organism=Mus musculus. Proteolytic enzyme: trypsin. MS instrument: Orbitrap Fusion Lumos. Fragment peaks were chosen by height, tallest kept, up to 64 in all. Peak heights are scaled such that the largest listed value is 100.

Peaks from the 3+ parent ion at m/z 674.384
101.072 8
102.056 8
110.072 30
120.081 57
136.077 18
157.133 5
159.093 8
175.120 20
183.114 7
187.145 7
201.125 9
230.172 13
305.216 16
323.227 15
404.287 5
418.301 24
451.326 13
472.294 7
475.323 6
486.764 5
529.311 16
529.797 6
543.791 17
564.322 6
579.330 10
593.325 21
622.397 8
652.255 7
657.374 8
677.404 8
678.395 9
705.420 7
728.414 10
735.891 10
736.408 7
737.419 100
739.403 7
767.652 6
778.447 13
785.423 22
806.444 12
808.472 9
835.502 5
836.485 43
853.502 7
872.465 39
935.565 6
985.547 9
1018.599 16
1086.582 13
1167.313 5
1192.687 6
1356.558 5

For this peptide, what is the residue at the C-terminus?
Arginine [R].

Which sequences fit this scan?
[+304.2071]-IGFDVVTLSGAQGPLSR
Conf.: 99%

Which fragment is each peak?
737.419 is b4+; 120.081 is imm F; 836.485 is b5+; 872.465 is y9+; 418.301 is b1+; 785.423 is y8+; 593.325 is y12++; 175.120 is y1+; 543.791 is y11++; 305.216 is tag ion; 1018.599 is b7-H2O+; 529.311 is y5+; 1086.582 is y11+; 728.414 is y7+; 201.125 is int. VT; 985.547 is y10+; 101.072 is imm Q; 622.397 is b3+; 657.374 is y6+; 183.114 is int. VT-H2O; 472.294 is y4+; 935.565 is b6+; 475.323 is b2+

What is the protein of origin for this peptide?
Cancer-related nucleoside-triphosphatase homolog (Ntpcr, Q9CQA9), residues 48 to 64.